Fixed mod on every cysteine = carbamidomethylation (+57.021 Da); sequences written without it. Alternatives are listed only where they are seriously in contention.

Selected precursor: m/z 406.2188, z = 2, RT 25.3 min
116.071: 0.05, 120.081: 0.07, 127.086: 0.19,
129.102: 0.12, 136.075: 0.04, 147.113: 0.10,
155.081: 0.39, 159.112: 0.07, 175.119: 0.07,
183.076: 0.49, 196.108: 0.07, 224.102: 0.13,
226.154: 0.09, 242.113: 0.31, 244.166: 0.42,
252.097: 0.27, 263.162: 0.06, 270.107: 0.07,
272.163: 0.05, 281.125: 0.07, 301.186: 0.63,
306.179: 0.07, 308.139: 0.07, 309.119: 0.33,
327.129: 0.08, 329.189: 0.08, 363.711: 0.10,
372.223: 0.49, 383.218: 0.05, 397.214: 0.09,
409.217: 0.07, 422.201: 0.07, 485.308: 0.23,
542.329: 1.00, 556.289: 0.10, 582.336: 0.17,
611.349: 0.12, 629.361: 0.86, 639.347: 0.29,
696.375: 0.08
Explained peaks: 542.329 (y6), 629.361 (y7), 301.186 (y3), 372.223 (y4), 183.076 (b2), 244.166 (y2), 155.081 (a2), 309.119 (b4-H2O), 242.113 (a3), 252.097 (b3-H2O), 485.308 (y5), 129.102 (y1-H2O), 611.349 (y7-H2O), 147.113 (y1), 363.711 (y8++), 226.154 (y2-H2O), 397.214 (p-H2O++), 327.129 (b4), 306.179 (y7-H2O++), 422.201 (b5-H2O), 270.107 (b3)
Best hit: (fo)-GPSGLAGPK
ID confidence: fairly high
Formula: C35H58N10O12; Calculated monoisotopic mass: 810.4236 Da; Precursor error: -0.6 ppm; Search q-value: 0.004; Species: Homo sapiens; Observed mass: 810.423 Da

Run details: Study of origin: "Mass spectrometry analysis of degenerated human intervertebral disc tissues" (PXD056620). Biological source: Homo sapiens. Sample conditions: material: intervertebral disc; clinical group: degenerative disc disease. The protease used was trypsin. The spectra come from Q Exactive HF, and fragmentation was by HCD.